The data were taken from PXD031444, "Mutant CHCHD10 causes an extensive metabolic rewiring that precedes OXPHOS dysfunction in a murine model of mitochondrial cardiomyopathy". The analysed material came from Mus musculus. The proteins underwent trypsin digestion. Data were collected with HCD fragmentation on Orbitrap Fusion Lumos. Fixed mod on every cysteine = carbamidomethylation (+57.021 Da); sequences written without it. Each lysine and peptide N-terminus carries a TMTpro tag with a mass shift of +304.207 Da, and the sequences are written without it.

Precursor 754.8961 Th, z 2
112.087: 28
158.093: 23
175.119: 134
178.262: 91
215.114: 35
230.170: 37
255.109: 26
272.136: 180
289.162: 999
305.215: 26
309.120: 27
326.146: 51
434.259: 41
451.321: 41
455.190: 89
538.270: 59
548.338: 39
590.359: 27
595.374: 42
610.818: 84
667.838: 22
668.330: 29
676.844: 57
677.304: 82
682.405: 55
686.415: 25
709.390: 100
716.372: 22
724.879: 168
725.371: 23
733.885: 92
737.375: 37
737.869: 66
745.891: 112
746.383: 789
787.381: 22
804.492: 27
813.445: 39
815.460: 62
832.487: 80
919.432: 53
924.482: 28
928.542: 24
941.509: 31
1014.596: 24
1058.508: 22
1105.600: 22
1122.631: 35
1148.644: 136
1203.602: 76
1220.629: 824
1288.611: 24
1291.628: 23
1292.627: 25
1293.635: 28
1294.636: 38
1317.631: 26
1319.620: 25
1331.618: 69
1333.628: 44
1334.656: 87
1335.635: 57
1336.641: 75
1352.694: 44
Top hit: ERLELCDNR (confident)
Modifications: only the fixed ones
Chemical formula: C55[13C]7H106N18[15N]2O21S
Theoretical neutral mass: 1507.7738 Da
Intensity explained: 66%
Bonds covered: 6 of 8
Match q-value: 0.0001
Protein: Cytochrome b-c1 complex subunit 6, mitochondrial (Uqcrh, P99028)
Measured neutral mass: 1507.778 Da
Order taken from the database: L3-E4, L5-C6
Assignments: {"175.119": "y1 +R", "289.162": "y2 +N", "677.304": "y5 +LCD", "919.432": "y7 +LE", "538.270": "y8++ +R", "434.259": "b1 +E", "590.359": "b2 +R", "832.487": "b4 +LE", "1105.600": "b6 +LC", "1220.629": "b7 +D", "610.818": "b7++", "667.838": "b8++ +N", "158.093": "y1-NH3", "272.136": "y2-NH3", "1058.508": "y8-NH3", "686.415": "b3-NH3", "815.460": "b4-NH3", "928.542": "b5-NH3", "1203.602": "b7-NH3", "804.492": "a4", "745.891": "prec-H2O++", "746.383": "prec-NH3++", "112.087": "imm. R-NH3", "305.215": "whole tag"}